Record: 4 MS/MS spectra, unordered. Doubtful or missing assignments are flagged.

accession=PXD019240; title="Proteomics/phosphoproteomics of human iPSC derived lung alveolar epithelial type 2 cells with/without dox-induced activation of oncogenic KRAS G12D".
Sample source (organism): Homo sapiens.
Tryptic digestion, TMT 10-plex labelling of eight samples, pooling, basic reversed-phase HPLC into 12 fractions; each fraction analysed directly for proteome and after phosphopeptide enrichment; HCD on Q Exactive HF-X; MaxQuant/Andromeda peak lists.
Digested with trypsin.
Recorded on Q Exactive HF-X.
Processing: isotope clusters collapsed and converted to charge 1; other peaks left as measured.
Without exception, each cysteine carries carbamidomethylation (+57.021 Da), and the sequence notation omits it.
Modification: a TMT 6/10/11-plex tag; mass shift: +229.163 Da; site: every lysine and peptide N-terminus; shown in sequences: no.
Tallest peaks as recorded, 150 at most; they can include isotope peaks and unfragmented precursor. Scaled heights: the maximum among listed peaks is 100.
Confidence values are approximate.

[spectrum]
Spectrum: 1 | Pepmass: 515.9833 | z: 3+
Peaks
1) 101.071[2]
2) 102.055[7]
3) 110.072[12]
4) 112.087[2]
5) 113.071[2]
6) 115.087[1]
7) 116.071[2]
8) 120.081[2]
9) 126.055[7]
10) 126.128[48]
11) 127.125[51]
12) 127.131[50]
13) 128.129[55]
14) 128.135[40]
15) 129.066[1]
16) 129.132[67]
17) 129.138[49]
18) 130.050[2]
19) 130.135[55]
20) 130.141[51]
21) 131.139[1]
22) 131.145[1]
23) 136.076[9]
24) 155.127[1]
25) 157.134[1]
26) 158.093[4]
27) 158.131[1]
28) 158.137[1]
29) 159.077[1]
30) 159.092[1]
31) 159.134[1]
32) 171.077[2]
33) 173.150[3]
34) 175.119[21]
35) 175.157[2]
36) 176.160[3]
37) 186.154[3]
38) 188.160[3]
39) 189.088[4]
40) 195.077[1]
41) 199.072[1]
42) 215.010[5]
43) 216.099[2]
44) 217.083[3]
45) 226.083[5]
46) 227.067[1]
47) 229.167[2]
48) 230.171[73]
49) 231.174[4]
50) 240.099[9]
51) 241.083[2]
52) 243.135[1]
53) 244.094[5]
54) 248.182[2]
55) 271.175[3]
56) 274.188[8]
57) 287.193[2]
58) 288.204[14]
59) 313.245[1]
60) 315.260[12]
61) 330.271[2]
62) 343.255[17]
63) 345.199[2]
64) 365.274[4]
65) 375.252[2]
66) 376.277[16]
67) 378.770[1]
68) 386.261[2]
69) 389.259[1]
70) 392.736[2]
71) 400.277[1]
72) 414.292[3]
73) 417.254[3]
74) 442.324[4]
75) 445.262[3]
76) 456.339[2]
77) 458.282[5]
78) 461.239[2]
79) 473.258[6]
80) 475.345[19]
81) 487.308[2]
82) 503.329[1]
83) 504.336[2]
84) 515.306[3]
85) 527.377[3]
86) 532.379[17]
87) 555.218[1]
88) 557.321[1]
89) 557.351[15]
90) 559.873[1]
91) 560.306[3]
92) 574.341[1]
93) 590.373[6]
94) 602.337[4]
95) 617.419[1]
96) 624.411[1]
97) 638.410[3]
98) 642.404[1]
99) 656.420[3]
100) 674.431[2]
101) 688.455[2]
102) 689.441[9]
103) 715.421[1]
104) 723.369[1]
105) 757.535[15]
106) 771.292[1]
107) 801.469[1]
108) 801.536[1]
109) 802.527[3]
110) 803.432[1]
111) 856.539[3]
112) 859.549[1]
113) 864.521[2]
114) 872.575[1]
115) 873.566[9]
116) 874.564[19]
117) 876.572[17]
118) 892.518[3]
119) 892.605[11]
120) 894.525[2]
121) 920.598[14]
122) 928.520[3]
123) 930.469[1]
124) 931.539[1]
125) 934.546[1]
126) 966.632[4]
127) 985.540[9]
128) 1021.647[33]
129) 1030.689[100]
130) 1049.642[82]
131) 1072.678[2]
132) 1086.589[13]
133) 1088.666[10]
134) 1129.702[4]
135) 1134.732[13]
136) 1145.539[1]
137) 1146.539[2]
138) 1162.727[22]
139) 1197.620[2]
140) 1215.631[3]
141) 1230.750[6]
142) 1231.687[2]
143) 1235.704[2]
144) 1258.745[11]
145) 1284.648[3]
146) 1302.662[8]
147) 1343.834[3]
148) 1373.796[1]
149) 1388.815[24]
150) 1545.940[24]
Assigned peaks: 175.12 y1, 288.20 y2, 1088.67 y8, 343.26 b1, 458.28 b2, 602.34 b4, 715.42 b5, 1072.68 b6, 1129.70 b7, 1258.75 b8, 158.09 y1-17, 271.18 y2-17, 315.26 a1, 487.31 a3, 574.34 a4, 1230.75 a8, 1545.94 parent, 102.06 imm. E, 112.09 imm. R-17, 230.17 tag ion, 126.13 reporter ion, 127.13 reporter ion, 127.13 reporter ion, 128.13 reporter ion, 128.14 reporter ion, 129.13 reporter ion, 129.14 reporter ion, 130.14 reporter ion, 130.14 reporter ion, 131.14 reporter ion, 131.15 reporter ion, 231.17 tag ion isotope
Peptide call: LDGSIKGELR
Reliability: weak
Other possibilities: LDGSIKGEIR, very weak
Leucine and isoleucine cannot be told apart here.
Neutral mass: 1544.928 Da

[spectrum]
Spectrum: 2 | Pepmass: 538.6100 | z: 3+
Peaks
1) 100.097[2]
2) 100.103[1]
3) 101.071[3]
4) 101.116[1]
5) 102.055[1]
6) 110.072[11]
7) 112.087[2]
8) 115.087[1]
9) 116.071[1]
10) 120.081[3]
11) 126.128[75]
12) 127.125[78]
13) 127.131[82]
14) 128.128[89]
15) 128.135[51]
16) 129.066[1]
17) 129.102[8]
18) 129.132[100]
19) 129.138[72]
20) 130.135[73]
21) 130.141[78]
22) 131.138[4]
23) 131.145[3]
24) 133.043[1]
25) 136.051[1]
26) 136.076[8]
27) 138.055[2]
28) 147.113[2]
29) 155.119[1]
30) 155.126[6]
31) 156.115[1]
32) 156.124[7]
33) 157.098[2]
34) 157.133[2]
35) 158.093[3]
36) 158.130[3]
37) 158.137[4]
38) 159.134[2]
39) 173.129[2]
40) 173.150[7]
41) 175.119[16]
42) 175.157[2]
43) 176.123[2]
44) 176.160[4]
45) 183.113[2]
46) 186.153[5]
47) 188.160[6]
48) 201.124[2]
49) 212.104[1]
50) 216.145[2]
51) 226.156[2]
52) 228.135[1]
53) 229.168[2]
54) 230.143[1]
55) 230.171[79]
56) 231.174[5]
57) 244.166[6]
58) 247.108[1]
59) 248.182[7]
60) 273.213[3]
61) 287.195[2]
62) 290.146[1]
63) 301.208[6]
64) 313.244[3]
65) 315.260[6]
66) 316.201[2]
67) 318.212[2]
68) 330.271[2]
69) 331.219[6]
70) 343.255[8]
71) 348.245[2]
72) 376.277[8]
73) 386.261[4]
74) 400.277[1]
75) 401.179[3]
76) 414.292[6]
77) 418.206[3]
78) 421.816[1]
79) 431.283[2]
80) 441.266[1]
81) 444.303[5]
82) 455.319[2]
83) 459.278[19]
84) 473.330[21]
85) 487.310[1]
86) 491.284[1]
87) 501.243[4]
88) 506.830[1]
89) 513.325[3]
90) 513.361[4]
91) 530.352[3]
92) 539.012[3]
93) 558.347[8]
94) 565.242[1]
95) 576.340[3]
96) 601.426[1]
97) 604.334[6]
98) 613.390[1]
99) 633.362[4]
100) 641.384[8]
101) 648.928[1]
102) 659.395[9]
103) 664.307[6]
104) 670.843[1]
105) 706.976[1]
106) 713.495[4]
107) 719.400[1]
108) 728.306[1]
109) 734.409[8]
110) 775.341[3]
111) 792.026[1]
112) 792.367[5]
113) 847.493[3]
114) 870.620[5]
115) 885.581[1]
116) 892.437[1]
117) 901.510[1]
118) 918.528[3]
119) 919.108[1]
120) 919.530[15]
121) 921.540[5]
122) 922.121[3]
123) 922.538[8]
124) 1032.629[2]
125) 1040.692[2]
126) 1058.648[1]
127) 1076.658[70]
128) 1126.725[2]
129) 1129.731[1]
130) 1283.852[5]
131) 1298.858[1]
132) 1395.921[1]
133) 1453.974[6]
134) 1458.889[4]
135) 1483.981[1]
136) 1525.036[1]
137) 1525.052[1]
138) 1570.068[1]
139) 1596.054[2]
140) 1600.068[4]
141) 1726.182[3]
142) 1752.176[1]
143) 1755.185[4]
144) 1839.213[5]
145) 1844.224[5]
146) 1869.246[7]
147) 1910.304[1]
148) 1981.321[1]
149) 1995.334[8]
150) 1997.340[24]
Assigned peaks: 175.12 y1, 290.15 y2, 418.21 y3, 565.24 y4, 728.31 y5, 331.22 b1, 459.28 b2, 558.35 b3, 659.40 b4, 158.09 y1-17, 401.18 y3-17, 501.24 y4-64, 664.31 y5-64, 792.37 y6-64, 441.27 b2-18, 641.38 b4-18, 431.28 a2, 530.35 a3, 101.07 imm. Q, 112.09 imm. R-17, 136.08 imm. Y, 230.17 tag ion, 126.13 reporter ion, 127.13 reporter ion, 127.13 reporter ion, 128.13 reporter ion, 128.14 reporter ion, 129.13 reporter ion, 129.14 reporter ion, 130.14 reporter ion, 130.14 reporter ion, 131.14 reporter ion, 131.15 reporter ion, 176.12 y1 isotope, 231.17 tag ion isotope
Peptide call: TQVTVQYM[Oxidation]QDR
Reliability: strong
Calculated mass: 1612.8082 Da | Protein match: S-adenosylmethionine synthase isoform type-2 (MAT2A, P31153) | Neutral mass: 1612.808 Da

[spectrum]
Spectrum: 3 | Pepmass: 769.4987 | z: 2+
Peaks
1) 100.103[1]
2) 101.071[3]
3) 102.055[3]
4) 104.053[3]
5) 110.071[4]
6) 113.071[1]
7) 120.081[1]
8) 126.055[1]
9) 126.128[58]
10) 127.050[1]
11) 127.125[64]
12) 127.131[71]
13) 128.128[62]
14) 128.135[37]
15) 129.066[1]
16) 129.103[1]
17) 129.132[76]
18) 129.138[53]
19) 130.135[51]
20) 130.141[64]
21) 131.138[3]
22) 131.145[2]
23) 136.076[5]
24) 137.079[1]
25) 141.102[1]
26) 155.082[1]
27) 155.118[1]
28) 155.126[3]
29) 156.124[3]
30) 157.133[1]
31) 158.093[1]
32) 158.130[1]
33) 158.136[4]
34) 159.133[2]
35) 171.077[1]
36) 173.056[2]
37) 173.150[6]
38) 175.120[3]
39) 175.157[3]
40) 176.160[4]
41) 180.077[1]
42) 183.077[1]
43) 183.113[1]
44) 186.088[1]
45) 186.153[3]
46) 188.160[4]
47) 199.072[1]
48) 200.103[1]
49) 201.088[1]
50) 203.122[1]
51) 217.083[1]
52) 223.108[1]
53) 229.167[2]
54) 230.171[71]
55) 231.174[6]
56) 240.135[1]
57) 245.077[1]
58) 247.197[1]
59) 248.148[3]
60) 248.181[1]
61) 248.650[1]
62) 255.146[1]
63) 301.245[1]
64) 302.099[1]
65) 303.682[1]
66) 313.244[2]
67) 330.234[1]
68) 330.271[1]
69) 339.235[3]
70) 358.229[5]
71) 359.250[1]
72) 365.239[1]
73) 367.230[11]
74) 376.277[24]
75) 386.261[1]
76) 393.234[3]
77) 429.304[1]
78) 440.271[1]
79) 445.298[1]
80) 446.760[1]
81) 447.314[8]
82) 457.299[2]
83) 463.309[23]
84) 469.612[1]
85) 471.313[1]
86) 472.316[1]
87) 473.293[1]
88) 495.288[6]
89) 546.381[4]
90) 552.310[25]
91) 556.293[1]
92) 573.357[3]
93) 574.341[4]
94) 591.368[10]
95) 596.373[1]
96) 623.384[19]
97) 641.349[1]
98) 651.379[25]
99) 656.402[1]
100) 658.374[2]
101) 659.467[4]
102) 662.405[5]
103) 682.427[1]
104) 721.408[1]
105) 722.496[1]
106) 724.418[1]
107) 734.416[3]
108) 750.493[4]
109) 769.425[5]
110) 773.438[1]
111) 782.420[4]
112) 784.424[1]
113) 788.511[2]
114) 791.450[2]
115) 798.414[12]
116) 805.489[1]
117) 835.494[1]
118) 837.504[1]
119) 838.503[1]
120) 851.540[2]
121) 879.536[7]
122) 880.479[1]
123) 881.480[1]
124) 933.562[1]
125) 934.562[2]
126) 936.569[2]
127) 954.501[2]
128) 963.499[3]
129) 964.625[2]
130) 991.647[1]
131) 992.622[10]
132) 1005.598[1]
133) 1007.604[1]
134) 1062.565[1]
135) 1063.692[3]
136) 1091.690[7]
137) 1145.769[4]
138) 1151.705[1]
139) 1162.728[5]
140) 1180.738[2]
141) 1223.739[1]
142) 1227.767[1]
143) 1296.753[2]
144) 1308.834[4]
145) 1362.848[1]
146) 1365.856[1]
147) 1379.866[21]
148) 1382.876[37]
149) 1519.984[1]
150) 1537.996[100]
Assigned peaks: 376.28 y1, 447.31 y2, 546.38 y3, 659.47 y4, 330.23 y4^2, 788.51 y5, 1145.77 y6, 393.23 b1, 750.49 b2, 879.54 b3, 992.62 b4, 1091.69 b5, 1162.73 b6, 359.25 y1-17, 429.30 y2-18, 573.36 b6-17^2, 365.24 a1, 722.50 a2, 851.54 a3, 964.63 a4, 1063.69 a5, 1538.00 parent, 102.06 imm. E, 136.08 imm. Y, 230.17 tag ion, 126.13 reporter ion, 127.13 reporter ion, 127.13 reporter ion, 128.13 reporter ion, 128.14 reporter ion, 129.13 reporter ion, 129.14 reporter ion, 130.14 reporter ion, 130.14 reporter ion, 131.14 reporter ion, 131.15 reporter ion, 137.08 imm. Y isotope, 231.17 tag ion isotope
Peptide call: YKELVAK
Reliability: very strong
Calculated mass: 1536.9848 Da | Protein match: Histamine N-methyltransferase (HNMT, P50135) | Neutral mass: 1536.983 Da

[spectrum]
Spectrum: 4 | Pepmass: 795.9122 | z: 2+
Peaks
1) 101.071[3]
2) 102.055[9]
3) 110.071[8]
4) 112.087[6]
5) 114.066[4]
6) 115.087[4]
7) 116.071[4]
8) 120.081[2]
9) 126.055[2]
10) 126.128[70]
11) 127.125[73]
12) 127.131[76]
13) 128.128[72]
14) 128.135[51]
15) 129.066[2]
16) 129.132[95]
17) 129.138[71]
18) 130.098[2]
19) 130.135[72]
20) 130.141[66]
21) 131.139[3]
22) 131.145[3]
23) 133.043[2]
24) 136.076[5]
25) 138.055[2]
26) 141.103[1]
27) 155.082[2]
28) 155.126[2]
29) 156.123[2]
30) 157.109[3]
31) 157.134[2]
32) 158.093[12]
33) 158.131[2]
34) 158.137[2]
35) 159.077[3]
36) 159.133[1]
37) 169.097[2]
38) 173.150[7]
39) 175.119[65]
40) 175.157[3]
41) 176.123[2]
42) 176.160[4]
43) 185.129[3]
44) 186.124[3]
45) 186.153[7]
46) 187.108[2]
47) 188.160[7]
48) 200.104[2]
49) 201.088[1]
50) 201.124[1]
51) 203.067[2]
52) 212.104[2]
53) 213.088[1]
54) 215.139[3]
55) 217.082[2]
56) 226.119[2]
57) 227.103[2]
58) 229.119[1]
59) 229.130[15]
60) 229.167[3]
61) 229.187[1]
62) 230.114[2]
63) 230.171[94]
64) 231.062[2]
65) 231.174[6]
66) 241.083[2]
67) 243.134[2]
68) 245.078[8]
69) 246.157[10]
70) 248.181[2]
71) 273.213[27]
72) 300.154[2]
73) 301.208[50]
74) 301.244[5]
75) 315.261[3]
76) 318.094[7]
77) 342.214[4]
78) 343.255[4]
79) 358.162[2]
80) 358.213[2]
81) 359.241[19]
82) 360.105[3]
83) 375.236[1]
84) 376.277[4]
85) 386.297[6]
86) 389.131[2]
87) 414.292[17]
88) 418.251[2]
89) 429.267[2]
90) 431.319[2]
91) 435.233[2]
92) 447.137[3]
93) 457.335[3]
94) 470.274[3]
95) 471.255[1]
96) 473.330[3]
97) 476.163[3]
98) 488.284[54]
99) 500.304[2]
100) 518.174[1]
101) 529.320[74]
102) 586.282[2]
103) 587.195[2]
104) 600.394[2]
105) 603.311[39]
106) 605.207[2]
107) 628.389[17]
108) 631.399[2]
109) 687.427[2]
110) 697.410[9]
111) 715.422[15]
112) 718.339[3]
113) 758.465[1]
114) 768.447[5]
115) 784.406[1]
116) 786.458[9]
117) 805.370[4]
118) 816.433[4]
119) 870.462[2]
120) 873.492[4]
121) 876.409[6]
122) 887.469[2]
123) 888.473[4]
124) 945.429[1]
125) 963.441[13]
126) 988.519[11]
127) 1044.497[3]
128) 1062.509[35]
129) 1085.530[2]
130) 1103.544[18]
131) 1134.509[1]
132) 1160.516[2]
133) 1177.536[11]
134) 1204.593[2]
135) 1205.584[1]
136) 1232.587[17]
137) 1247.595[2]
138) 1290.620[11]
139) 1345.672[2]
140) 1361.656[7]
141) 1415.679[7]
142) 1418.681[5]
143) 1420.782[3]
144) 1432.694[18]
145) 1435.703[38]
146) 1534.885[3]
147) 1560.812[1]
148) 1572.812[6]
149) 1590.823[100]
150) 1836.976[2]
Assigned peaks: 175.12 y1, 246.16 y2, 359.24 y3, 488.28 y4, 603.31 y5, 718.34 y6, 805.37 y7, 876.41 y8, 963.44 y9, 1062.51 y10, 1177.54 y11, 1290.62 y12, 301.21 b1, 414.29 b2, 529.32 b3, 628.39 b4, 715.42 b5, 786.46 b6, 873.49 b7, 988.52 b8, 1103.54 b9, 1232.59 b10, 1345.67 b11, 157.11 y1-18, 158.09 y1-17, 229.13 y2-17, 342.21 y3-17, 470.27 y4-18, 471.26 y4-17, 586.28 y5-17, 945.43 y9-18, 1044.50 y10-18, 1160.52 y11-17, 697.41 b5-18, 768.45 b6-18, 1085.53 b9-18, 273.21 a1, 386.30 a2, 600.39 a4, 687.43 a5, 758.47 a6, 1204.59 a10, 1590.82 parent, 157.13 int IA-28, 159.08 int SA, 169.10 int VS-18, 185.13 int IA, 187.11 int VS, 201.12 int LD-28, 203.07 int SD, 215.14 int EI-28, 217.08 int DE-28, 229.12 int LD, 231.06 int DD, 243.13 int EI, 245.08 int DE, 318.09 int SDD, 358.16 int DEI, 360.11 int DDE, 389.13 int ASDD, 447.14 int SDDE, 102.06 imm. E, 112.09 imm. R-17, 230.17 tag ion, 126.13 reporter ion, 127.13 reporter ion, 127.13 reporter ion, 128.13 reporter ion, 128.14 reporter ion, 129.13 reporter ion, 129.14 reporter ion, 130.14 reporter ion, 130.14 reporter ion, 131.14 reporter ion, 131.15 reporter ion, 176.12 y1 isotope, 231.17 tag ion isotope
Peptide call: ALDVSASDDEIAR
Reliability: very strong
Calculated mass: 1589.8100 Da | Protein match: Acylamino-acid-releasing enzyme (APEH, P13798) | Neutral mass: 1589.810 Da